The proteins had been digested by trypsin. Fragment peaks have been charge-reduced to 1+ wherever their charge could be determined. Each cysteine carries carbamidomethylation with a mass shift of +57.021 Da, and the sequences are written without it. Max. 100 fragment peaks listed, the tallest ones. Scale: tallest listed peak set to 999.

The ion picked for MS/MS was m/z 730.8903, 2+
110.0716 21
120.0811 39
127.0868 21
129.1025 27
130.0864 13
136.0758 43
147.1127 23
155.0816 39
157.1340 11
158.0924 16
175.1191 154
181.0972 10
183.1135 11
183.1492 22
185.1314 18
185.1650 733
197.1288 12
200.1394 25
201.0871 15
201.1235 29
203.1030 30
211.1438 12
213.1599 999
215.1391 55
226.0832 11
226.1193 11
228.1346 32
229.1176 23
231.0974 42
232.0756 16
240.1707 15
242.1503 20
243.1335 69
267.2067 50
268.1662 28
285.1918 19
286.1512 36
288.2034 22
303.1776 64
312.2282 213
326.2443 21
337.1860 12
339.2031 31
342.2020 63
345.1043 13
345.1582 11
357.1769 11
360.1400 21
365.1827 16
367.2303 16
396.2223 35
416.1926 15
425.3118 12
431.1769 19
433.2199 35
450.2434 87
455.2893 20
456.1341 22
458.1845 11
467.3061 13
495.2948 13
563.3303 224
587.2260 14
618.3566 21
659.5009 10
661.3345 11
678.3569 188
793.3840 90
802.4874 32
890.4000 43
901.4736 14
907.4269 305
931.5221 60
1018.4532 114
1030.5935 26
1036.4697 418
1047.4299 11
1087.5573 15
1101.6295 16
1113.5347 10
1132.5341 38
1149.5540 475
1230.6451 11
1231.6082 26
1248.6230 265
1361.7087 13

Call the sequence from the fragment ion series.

Precursor m/z 730.8903 at 2+ works out to 1459.766 Da neutral mass.

y ions: C-terminus first, starting mass water plus a proton (19.018):
y1 175.1191: +156.1013 = R
y2 303.1776: +128.0585 = Q
y3 450.2434: +147.0658 = F
y4 563.3303: +113.0869 = L/I
y5 678.3569: +115.0266 = D
y6 793.3840: +115.0271 = D
y7 907.4269: +114.0429 = N
y8 1036.4697: +129.0428 = E
y9 1149.5540: +113.0843 = L/I
y10 1248.6230: +99.0690 = V
y11 1361.7087: +113.0857 = L/I
Beyond the last y ion, up to the whole peptide (MH+): 99.06 = V

b ions read from the N-terminal end; the starting point is a proton (1.007):
b2 213.1599: +212.1526 = a gap, perhaps L/I + V
b3 312.2282: +99.0683 = V
b4 425.3118: +113.0836 = L/I

For the matched peptide, VLVLENDDLFQR, the calculated mass is 1459.767 Da. Note that the steps do not separate L from I.

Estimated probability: 99%
Annotated peaks: 175.1191 [y1 +R] | 303.1776 [y2 +Q] | 450.2434 [y3 +F] | 563.3303 [y4 +L] | 678.3569 [y5 +D] | 793.3840 [y6 +D] | 907.4269 [y7 +N] | 1036.4697 [y8 +E] | 1149.5540 [y9 +L] | 1248.6230 [y10 +V] | 1361.7087 [y11 +L] | 213.1599 [b2 +VL] | 312.2282 [b3 +V] | 425.3118 [b4 +L] | 158.0924 [y1-NH3] | 286.1512 [y2-NH3] | 433.2199 [y3-NH3] | 661.3345 [y5-NH3] | 890.4000 [y7-NH3] | 1018.4532 [y8-H2O] | 1132.5341 [y9-NH3] | 185.1650 [a2] | 201.1235 [int. DL-CO] | 215.1391 [int. LE-CO] | 229.1176 [int. DL] | 243.1335 [int. LE] | 326.2443 [int. LVL] | 342.2020 [int. VLE] | 345.1043 [int. NDD] | 357.1769 [int. LEN] | 455.2893 [int. LVLE] | 120.0811 [imm(F)]